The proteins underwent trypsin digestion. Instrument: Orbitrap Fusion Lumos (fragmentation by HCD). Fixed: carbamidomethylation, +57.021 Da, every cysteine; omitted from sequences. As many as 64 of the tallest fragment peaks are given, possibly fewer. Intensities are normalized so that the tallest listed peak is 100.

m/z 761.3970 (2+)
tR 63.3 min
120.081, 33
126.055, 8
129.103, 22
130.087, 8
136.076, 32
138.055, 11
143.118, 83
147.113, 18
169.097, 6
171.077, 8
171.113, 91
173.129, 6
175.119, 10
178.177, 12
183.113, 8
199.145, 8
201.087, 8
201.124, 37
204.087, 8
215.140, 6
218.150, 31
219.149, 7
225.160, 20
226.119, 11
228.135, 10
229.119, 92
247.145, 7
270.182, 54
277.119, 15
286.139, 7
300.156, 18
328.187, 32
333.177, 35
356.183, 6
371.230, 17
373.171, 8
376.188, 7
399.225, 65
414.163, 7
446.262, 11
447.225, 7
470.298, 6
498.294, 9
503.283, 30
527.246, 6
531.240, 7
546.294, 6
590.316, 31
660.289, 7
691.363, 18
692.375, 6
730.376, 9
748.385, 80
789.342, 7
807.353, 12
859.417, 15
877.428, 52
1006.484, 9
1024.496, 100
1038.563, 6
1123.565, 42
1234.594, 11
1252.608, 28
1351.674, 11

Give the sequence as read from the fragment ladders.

The 2+ precursor ion, m/z 761.3970, has neutral mass 1520.779 Da.

y series (read from the C-terminus; start 19.018, water plus a proton):
y1 147.113: +128.095 = K
y2 218.150: +71.037 = A
y3 333.177: +115.027 = D
y4 446.262: +113.085 = L/I
y5 503.283: +57.021 = G
y6 590.316: +87.033 = S
y7 691.363: +101.047 = T
y8 748.385: +57.022 = G
y9 877.428: +129.043 = E
y10 1024.496: +147.068 = F
y11 1123.565: +99.069 = V
y12 1252.608: +129.043 = perhaps E
y13 1351.674: +99.066 = V
Whole peptide (MH+) minus the last y ion: 170.11 = a gap that may be A + V, or G + L/I (this step gives no order)

b ladder (N-terminus first), start = proton (1.007):
b2 171.113: +170.106 = a gap that may be A + V, or G + L/I (this step gives no order)
b3 270.182: +99.069 = V
b4 399.225: +129.043 = perhaps E
b5 498.294: +99.069 = V

That gives [gap 170.106]V[gap 129.043]VFEGTSGLDAK; these steps do not settle the rest. L = Leu or Ile.

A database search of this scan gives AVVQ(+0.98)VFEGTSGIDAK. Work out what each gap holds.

AV weighs 170.106, for the gap of 170.106.
Q(+0.98) weighs 129.043, for the gap of 129.043.
The peptide's calculated mass is 1520.772 Da.

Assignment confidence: firm, 99%
Matched peaks: 120.081 -> imm F, 129.103 -> y1-H2O, 130.087 -> y1-NH3, 143.118 -> a2, 147.113 -> y1, 171.113 -> b2, 199.145 -> VV internal, 201.124 -> y2-NH3, 218.150 -> y2, 219.149 -> VF-CO internal, 229.119 -> VQ(+0.98) internal, 247.145 -> VF internal, 270.182 -> b3, 277.119 -> FE internal, 286.139 -> GID internal, 300.156 -> IDA internal, 328.187 -> VVQ(+0.98) internal, 333.177 -> y3, 371.230 -> a4, 373.171 -> SGID internal, 376.188 -> Q(+0.98)VF internal, 399.225 -> b4, 446.262 -> y4, 470.298 -> a5, 498.294 -> b5, 503.283 -> y5, 590.316 -> y6, 691.363 -> y7, 730.376 -> y8-H2O, 748.385 -> y8, 859.417 -> y9-H2O, 877.428 -> y9, 1006.484 -> y10-H2O, 1024.496 -> y10, 1123.565 -> y11, 1234.594 -> y12-H2O, 1252.608 -> y12, 1351.674 -> y13